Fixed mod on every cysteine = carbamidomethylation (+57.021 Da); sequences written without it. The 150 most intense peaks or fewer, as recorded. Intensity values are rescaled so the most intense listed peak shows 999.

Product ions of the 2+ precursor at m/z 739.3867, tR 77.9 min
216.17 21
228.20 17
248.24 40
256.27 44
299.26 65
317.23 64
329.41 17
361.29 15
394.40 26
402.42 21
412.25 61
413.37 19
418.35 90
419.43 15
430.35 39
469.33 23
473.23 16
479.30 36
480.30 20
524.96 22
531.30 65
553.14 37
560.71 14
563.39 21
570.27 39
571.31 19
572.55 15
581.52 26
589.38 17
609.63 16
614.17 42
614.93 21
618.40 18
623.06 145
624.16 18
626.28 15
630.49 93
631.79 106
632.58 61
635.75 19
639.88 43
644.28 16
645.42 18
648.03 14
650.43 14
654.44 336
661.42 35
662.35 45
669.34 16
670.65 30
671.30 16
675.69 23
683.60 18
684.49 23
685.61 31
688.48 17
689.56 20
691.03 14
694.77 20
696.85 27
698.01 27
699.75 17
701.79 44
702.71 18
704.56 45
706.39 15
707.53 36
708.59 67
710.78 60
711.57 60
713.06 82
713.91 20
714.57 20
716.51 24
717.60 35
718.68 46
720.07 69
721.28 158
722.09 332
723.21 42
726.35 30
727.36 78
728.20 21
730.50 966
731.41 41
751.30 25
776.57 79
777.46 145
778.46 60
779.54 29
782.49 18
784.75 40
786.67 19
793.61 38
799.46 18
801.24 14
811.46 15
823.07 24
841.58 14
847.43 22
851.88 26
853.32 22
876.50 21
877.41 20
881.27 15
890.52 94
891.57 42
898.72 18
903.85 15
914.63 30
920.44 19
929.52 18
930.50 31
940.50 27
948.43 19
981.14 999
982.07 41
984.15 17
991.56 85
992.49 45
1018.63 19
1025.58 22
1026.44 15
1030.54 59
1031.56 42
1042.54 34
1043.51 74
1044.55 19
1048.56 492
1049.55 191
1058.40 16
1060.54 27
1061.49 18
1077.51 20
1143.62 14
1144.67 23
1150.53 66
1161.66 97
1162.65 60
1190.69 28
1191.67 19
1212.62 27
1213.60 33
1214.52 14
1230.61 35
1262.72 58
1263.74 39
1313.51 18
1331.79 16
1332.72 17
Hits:
1. TNTLGTNNMLGLTK | 99%
Monoisotopic mass: 1476.7606 Da
Backbone bonds with an ion: 10 of 13
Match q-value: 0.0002
Observed mass: 1476.759 Da
Stretches of unproven order: T1-N2, G11-L12, T13-K14
Peak annotations:
b2: 216.17
y2: 248.24
b3-18: 299.26
b3: 317.23
b4-18: 412.25
b4-18 M+1: 413.37
y4: 418.35
y4 M+1: 419.43
b4: 430.35
b5-18: 469.33
y5: 531.30
b6-18: 570.27
y12-18^2+: 623.06
y12^2+: 631.79
y6: 662.35
precursor-18^2+: 730.50
y7: 776.57
y8: 890.52
y8 M+1: 891.57
b9-17: 930.50
y9: 991.56
y9 M+1: 992.49
y10-18: 1030.54
b10-18: 1042.54
b10-17: 1043.51
b10-17 M+1: 1044.55
y10: 1048.56
y10 M+1: 1049.55
b10: 1060.54
b10 M+1: 1061.49
y11-17: 1144.67
y11: 1161.66
y11 M+1: 1162.65
b12-18: 1212.62
b12-17: 1213.60
b12-17 M+1: 1214.52
b12: 1230.61
y12: 1262.72
y12 M+1: 1263.74

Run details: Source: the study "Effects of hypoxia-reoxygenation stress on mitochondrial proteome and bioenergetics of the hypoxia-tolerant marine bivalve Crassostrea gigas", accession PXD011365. The sample was obtained from Magallana gigas. Recorded for this sample: material: gill mitochondria; extract: phosphoprotein-enriched mitochondrial proteins. Protease for the digest: trypsin. How were the ions fragmented? By CID. The fragment scans are low resolution (about ±0.5 m/z).